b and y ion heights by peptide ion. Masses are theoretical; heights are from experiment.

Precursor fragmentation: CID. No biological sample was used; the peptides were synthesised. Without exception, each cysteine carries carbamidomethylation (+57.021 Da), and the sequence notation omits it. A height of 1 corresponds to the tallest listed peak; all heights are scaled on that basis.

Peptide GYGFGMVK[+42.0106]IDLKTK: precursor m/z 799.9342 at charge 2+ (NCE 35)
248.160  0.080 <y2+>; 278.114  0.090 <b3+>; 376.255  0.110 <y3+>; 425.182  0.030 <b4+>; 444.282  0.020 <y7++>; 482.203  0.030 <b5+>; 489.340  0.450 <y4+>; 493.816  0.030 <y8++>; 498.255  0.020 <b9++>; 559.336  0.040 <y9++>
587.847  0.300 <y10++>; 604.366  0.500 <y5+>; 612.310  0.010 <b11++>; 613.244  0.070 <b6+>; 661.381  0.340 <y11++>; 676.358  0.030 <b12++>; 689.892  1.000 <y12++>; 712.312  0.100 <b7+>; 717.451  0.550 <y6+>; 726.881  0.080 <b13++>
771.423  0.160 <y13++>; 882.418  0.150 <b8+>; 887.556  0.940 <y7+>; 986.624  0.820 <y8+>; 995.502  0.220 <b9+>; 1110.529  0.340 <b10+>; 1117.665  0.240 <y9+>; 1174.686  0.790 <y10+>; 1223.613  0.150 <b11+>; 1321.755  0.040 <y11+>
1351.708  0.160 <b12+>; 1378.776  0.080 <y12+>; 1452.755  0.130 <b13+>

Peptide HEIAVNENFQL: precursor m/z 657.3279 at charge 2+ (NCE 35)
260.160  0.140 <y2+>; 267.109  0.030 <b2+>; 275.653  0.090 <b5++>; 380.193  0.090 <b3+>; 397.196  0.020 <b7++>; 407.229  0.080 <y3+>; 451.230  0.110 <b4+>; 454.217  0.070 <b8++>; 521.272  0.110 <y4+>; 527.751  1.000 <b9++>
550.298  0.820 <b5+>; 591.781  0.610 <b10++>; 664.341  0.110 <b6+>; 764.357  0.430 <y6+>; 793.384  0.250 <b7+>; 863.426  0.070 <y7+>; 907.427  0.300 <b8+>; 934.463  0.080 <y8+>; 1054.495  0.420 <b9+>; 1182.554  0.030 <b10+>

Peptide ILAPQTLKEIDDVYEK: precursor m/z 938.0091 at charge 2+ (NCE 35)
276.155  0.010 <y2+>; 439.219  0.070 <y3+>; 538.287  0.130 <y4+>; 554.342  0.010 <b10++>; 569.785  0.020 <y9++>; 624.372  0.030 <b6+>; 653.314  0.200 <y5+>; 669.369  0.010 <b12++>; 676.851  0.020 <y11++>; 718.903  0.020 <b13++>
737.456  0.040 <b7+>; 740.880  0.020 <y12++>; 768.341  0.060 <y6+>; 789.406  1.000 <y13++>; 824.925  0.440 <y14++>; 864.956  0.010 <b15++>; 865.551  0.040 <b8+>; 881.425  0.120 <y7+>; 994.593  0.020 <b9+>; 1010.468  0.110 <y8+>
1107.677  0.030 <b10+>; 1138.563  0.130 <y9+>; 1222.704  0.140 <b11+>; 1251.647  0.060 <y10+>; 1337.731  0.120 <b12+>; 1352.694  0.070 <y11+>; 1436.800  0.060 <b13+>; 1577.806  0.080 <y13+>; 1599.863  0.040 <b14+>; 1648.843  0.020 <y14+>
1728.905  0.030 <b15+>

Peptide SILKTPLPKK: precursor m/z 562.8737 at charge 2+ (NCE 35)
201.123  0.240 <b2+>; 314.207  0.200 <b3+>; 372.261  0.600 <y3+>; 406.274  0.160 <y7++>; 425.773  0.080 <b8++>; 442.302  0.160 <b4+>; 462.816  0.920 <y8++>; 489.821  0.240 <b9++>; 519.358  0.080 <y9++>; 543.350  0.320 <b5+>
582.397  0.560 <y5+>; 640.403  0.040 <b6+>; 683.445  1.000 <y6+>; 753.487  0.560 <b7+>; 811.540  0.600 <y7+>; 924.624  0.480 <y8+>; 978.635  0.360 <b9+>

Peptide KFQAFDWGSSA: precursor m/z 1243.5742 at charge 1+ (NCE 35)
404.229  0.030 <b3+>; 475.266  0.060 <b4+>; 507.220  0.030 <y5+>; 622.335  0.270 <b5+>; 737.362  1.000 <b6+>; 769.315  0.020 <y7+>; 840.352  0.040 <y8+>; 923.441  0.660 <b7+>; 968.411  0.060 <y9+>; 980.462  0.270 <b8+>
1067.495  0.430 <b9+>; 1115.479  0.090 <y10+>; 1154.526  0.460 <b10+>

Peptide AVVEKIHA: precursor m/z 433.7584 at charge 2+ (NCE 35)
171.113  0.230 <b2+>; 227.114  0.060 <y2+>; 270.181  0.060 <b3+>; 340.198  0.070 <y3+>; 348.706  1.000 <y6++>; 389.235  0.280 <b7++>; 398.240  0.300 <y7++>; 399.224  0.030 <b4+>; 468.293  0.130 <y4+>; 527.319  0.010 <b5+>
597.336  0.300 <y5+>; 640.403  0.040 <b6+>; 696.404  0.700 <y6+>

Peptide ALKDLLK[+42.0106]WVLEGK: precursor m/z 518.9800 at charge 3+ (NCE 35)
157.115  0.060 <b3++>; 185.128  0.080 <b2+>; 204.134  0.090 <y2+>; 273.168  0.060 <y5++>; 313.223  0.170 <b3+>; 327.713  0.040 <b6++>; 333.177  0.160 <y3+>; 366.208  0.200 <y6++>; 412.766  1.000 <b7++>; 428.250  0.130 <b4+>
446.261  0.560 <y4+>; 451.261  0.240 <y7++>; 505.805  0.710 <b8++>; 507.803  0.280 <y8++>; 541.334  0.190 <b5+>; 545.329  0.460 <y5+>; 555.340  0.690 <b9++>; 611.882  0.300 <b10++>; 621.858  0.030 <y10++>; 654.419  0.220 <b6+>
676.403  0.450 <b11++>; 685.906  0.410 <y11++>; 704.914  0.050 <b12++>; 731.409  0.920 <y6+>; 824.524  0.240 <b7+>; 901.514  0.080 <y7+>

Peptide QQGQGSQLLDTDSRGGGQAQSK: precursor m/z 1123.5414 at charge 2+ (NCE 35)
433.241  0.029 <y4+>; 618.321  0.014 <y6+>; 675.342  0.014 <y7+>; 732.363  0.072 <y8+>; 827.401  0.014 <b8+>; 830.916  0.043 <y16++>; 874.432  0.029 <y17++>; 888.465  0.029 <y9+>; 902.943  0.087 <y18++>; 940.485  0.043 <b9+>
966.972  0.014 <y19++>; 975.497  1.000 <y10+>; 995.483  0.246 <y20++>; 1050.489  0.174 <b21++>; 1055.512  0.101 <b10+>; 1059.512  0.087 <y21++>; 1090.524  0.058 <y11+>; 1191.571  0.783 <y12+>; 1271.586  0.130 <b12+>; 1306.598  0.188 <y13+>
1419.682  0.101 <y14+>; 1514.719  0.014 <b14+>; 1532.766  0.043 <y15+>; 1804.878  0.014 <y18+>

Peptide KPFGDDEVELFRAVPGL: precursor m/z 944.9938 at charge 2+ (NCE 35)
286.176  0.106 <y3+>; 373.223  0.015 <b3+>; 545.272  0.091 <b5+>; 612.383  0.106 <y6+>; 660.299  0.151 <b6+>; 717.357  0.106 <b12++>; 730.375  0.015 <y13++>; 752.875  0.106 <b13++>; 759.451  0.121 <y7+>; 789.341  0.121 <b7+>
802.409  1.000 <b14++>; 832.420  0.015 <y15++>; 850.936  0.030 <b15++>; 872.535  0.212 <y8+>; 879.446  0.136 <b16++>; 880.946  0.091 <y16++>; 888.410  0.151 <b8+>; 1001.578  0.182 <y9+>; 1017.452  0.106 <b9+>; 1100.646  0.151 <y10+>
1130.536  0.061 <b10+>; 1229.689  0.273 <y11+>; 1277.605  0.061 <b11+>; 1344.716  0.197 <y12+>; 1459.743  0.030 <y13+>; 1504.743  0.015 <b13+>; 1516.764  0.318 <y14+>; 1603.812  0.167 <b14+>; 1663.833  0.212 <y15+>; 1760.885  0.061 <y16+>

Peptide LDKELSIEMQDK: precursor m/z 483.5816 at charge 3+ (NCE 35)
147.113  0.020 <y1+>; 229.118  0.060 <b2+>; 243.632  0.080 <b4++>; 261.123  0.040 <y4++>; 262.140  0.080 <y2+>; 300.174  0.030 <b5++>; 325.644  0.090 <y5++>; 343.690  0.120 <b6++>; 357.213  0.030 <b3+>; 382.186  0.410 <y6++>
390.198  0.110 <y3+>; 400.232  0.180 <b7++>; 425.702  0.100 <y7++>; 464.753  0.250 <b8++>; 521.239  0.550 <y4+>; 530.273  0.040 <b9++>; 546.766  0.060 <y9++>; 594.302  0.040 <b10++>; 599.340  0.140 <b5+>; 610.813  0.360 <y10++>
650.281  1.000 <y5+>; 651.816  0.340 <b11++>; 668.327  0.550 <y11++>; 686.372  0.420 <b6+>; 763.365  0.160 <y6+>; 799.456  0.150 <b7+>; 850.398  0.030 <y7+>; 928.499  0.040 <b8+>

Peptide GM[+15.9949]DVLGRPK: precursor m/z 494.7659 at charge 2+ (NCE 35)
147.113  0.044 <y1+>; 205.064  0.088 <b2+>; 229.148  0.011 <y4++>; 244.166  0.165 <y2+>; 285.690  0.011 <y5++>; 320.091  0.308 <b3+>; 335.224  0.066 <y6++>; 373.187  0.022 <b7++>; 392.737  0.231 <y7++>; 400.267  0.044 <y3+>
419.159  0.209 <b4+>; 421.713  0.055 <b8++>; 457.288  1.000 <y4+>; 466.255  0.561 <y8++>; 532.244  0.088 <b5+>; 570.372  0.945 <y5+>; 589.265  0.044 <b6+>; 669.441  0.275 <y6+>; 745.366  0.286 <b7+>; 784.468  0.341 <y7+>
842.419  0.143 <b8+>

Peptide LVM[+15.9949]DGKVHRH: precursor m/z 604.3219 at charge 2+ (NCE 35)
213.160  0.095 <b2+>; 312.178  0.119 <y2+>; 330.673  0.024 <b6++>; 360.195  0.167 <b3+>; 367.214  0.143 <y6++>; 424.728  0.048 <y7++>; 449.237  0.286 <y3+>; 475.222  0.643 <b4+>; 498.246  0.619 <y8++>; 526.787  0.524 <b9++>
548.305  0.333 <y4+>; 660.339  0.024 <b6+>; 676.400  0.143 <y5+>; 733.422  1.000 <y6+>; 759.407  0.286 <b7+>; 848.449  0.333 <y7+>; 896.466  0.095 <b8+>; 995.484  0.095 <y8+>; 1052.567  0.310 <b9+>

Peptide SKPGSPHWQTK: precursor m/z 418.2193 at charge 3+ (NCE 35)
216.134  0.080 <b2+>; 346.180  0.020 <b7++>; 398.709  0.020 <y6++>; 519.262  1.000 <y9++>; 562.298  0.020 <y4+>

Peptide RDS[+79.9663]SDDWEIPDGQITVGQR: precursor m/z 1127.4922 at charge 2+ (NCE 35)
360.199  0.060 <y3+>; 459.267  0.020 <y4+>; 560.315  0.070 <y5+>; 641.193  0.110 <b5+>; 673.399  0.030 <y6+>; 756.220  0.230 <b6+>; 791.296  0.010 <b13++>; 858.479  0.650 <y8+>; 942.299  0.070 <b7+>; 973.506  0.080 <y9+>
991.928  0.010 <y17++>; 1070.559  1.000 <y10+>; 1071.342  0.520 <b8+>; 1183.643  0.190 <y11+>; 1184.426  0.530 <b9+>; 1281.478  0.020 <b10+>; 1312.686  0.040 <y12+>; 1396.505  0.210 <b11+>; 1453.527  0.020 <b12+>; 1498.765  0.290 <y13+>
1613.792  0.080 <y14+>; 1694.669  0.010 <b14+>; 1728.819  0.030 <y15+>; 1815.851  0.040 <y16+>; 1982.849  0.040 <y17+>